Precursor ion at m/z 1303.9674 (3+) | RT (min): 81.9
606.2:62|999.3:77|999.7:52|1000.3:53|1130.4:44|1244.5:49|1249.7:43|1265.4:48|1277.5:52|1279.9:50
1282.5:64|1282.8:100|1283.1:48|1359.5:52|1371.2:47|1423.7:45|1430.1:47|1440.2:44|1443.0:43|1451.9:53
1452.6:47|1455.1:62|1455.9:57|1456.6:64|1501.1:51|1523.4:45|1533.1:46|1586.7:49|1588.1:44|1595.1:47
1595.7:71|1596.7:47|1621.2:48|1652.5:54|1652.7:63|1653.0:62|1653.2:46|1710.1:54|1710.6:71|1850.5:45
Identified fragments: none made
Matches: no peptide assigned
Measured neutral mass: 3908.880 Da

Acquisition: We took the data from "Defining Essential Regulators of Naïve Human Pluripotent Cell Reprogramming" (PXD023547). The sample derives from Homo sapiens. Recorded for this sample: material: pluripotent stem cell chromatin; extract: anti-PCGF3+5 chromatin immunoprecipitation (RIME). Digestion was done with trypsin. Spectra were recorded on Orbitrap Fusion Lumos using CID fragmentation. Fragment masses are of low resolution, good to about 0.5 m/z.